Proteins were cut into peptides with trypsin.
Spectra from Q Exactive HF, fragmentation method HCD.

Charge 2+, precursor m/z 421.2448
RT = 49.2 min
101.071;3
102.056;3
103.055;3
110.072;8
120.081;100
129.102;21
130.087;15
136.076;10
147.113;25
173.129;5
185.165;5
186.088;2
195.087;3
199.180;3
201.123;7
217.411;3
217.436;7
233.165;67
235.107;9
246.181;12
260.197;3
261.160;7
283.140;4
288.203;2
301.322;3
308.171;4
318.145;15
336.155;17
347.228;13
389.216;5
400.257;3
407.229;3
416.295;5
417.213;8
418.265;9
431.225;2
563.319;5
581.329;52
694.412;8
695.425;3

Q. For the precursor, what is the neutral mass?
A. Evaluating 2 × (m/z − 1.00728) gives 840.475 Da.

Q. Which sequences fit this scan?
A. FIYATVK
Estimated confidence: confident
Not ruled out: -

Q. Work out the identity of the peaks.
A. immonium F = 120.081, y(1)-H2O = 129.102, y(1)-NH3 = 130.087, immonium Y = 136.076, y(1) = 147.113, y(4)-NH3^2 = 201.123, a(2) = 233.165, internal YA = 235.107, y(2) = 246.181, b(2) = 261.160, internal YAT-H2O = 318.145, internal YAT = 336.155, y(3) = 347.228, y(4)-H2O = 400.257, y(4) = 418.265, y(5)-H2O = 563.319, y(5) = 581.329, y(6) = 694.412